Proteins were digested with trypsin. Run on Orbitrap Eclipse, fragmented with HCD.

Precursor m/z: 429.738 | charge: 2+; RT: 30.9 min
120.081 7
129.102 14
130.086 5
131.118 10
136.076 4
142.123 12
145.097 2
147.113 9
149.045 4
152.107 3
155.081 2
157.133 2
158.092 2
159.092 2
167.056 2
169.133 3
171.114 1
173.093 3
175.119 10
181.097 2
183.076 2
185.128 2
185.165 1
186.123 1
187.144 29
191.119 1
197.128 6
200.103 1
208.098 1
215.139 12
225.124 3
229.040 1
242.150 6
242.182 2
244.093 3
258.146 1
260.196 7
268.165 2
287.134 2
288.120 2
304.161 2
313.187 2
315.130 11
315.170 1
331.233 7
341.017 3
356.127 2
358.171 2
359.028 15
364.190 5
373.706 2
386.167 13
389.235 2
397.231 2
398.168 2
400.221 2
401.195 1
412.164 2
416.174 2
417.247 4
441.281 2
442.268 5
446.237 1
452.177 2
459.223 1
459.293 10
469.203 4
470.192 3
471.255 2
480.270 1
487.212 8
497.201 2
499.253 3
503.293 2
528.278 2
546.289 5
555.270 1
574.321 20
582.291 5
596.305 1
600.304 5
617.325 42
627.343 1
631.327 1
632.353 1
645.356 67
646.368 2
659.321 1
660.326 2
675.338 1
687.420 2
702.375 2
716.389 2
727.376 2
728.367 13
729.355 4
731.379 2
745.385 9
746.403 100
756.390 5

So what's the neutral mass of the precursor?
Neutral mass: 857.461 Da; formula: (m/z − 1.00728) × 2.

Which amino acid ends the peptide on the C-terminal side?
Arginine, R.

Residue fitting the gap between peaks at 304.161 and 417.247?
The interval measures 113.086 and matches leucine or isoleucine (L/I), residue mass 113.084.

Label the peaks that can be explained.
y1 +R = 175.119 | y2 +E = 304.161 | y3 +L = 417.247 | y4 +E = 546.289 | y5 +A = 617.325 | y6 +Q = 745.385 | b2 +LQ = 242.150 | b3 +A = 313.187 | y1-NH3 = 158.092 | y2-NH3 = 287.134 | y3-NH3 = 400.221 | y4-H2O = 528.278 | y5-NH3 = 600.304 | y6-H2O = 727.376 | y6-H2O^2+ = 364.190 | b2-NH3 = 225.124

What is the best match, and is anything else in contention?
LQAELER (prob. 0.85) or IQAELER (prob. 0.10)
The I/L forms fit the peaks equally well.
Apparently also in the isolation window: ITADQALK, 2+, precursor 430.25. Ions: y1 = 147.113 | b2 = 215.139 | y2 = 260.196 | y3 = 331.233 | y4 = 459.293 | y5 = 574.321 | y6 = 645.356 | y7 = 746.403